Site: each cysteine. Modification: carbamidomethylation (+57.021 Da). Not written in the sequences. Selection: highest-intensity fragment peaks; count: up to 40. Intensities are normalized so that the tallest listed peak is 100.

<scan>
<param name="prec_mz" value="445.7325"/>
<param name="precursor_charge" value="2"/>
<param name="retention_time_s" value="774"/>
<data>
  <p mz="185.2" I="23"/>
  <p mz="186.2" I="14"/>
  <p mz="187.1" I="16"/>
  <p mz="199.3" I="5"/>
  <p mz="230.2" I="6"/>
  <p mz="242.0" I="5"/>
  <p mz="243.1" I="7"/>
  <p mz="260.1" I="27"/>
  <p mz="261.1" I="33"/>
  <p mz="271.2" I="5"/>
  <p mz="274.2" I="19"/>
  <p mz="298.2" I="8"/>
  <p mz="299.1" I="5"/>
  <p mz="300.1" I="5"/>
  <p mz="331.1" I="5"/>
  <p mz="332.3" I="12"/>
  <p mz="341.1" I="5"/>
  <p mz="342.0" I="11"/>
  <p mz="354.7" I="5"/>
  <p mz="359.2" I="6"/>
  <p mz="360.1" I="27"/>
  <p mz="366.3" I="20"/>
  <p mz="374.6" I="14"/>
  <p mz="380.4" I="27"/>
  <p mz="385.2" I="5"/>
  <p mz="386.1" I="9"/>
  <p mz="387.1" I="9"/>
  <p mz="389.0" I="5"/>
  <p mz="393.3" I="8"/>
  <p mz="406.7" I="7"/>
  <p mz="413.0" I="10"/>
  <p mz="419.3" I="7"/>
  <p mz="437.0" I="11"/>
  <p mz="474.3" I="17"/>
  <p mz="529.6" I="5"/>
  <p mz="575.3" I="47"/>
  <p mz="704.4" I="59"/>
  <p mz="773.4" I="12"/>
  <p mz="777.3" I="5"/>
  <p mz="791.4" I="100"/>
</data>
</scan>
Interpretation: VSETAEVR
Match confidence: near certain
Modifications: none; Mass error: -0.1 ppm; Explained intensity: 47%; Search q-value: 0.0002; Protein: TATA element modulatory factor (Tmf1, B9EKI3); Location: 144-151; Order taken from the database: A5-E6, V7-R8
Annotated peaks:
  187.1 b(2)
  274.2 y(2)
  298.2 b(3)-H2O
  385.2 y(3)-H2O
  437.0 precursor-H2O(2+)
  474.3 y(4)
  575.3 y(5)
  704.4 y(6)
  773.4 y(7)-H2O
  791.4 y(7)

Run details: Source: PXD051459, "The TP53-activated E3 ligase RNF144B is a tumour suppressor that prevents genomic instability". This one is from Mus musculus. The sample: material: oncogene-expressing (E1A, HRas G12V) mouse embryonic fibroblasts; genotype: control shRNA (Renilla); medium: DMEM with 10% FBS. The digesting enzyme was trypsin. The mass spectrometer used was Orbitrap Eclipse, with HCD as the fragmentation method. Fragment m/z values are accurate only to about 0.5.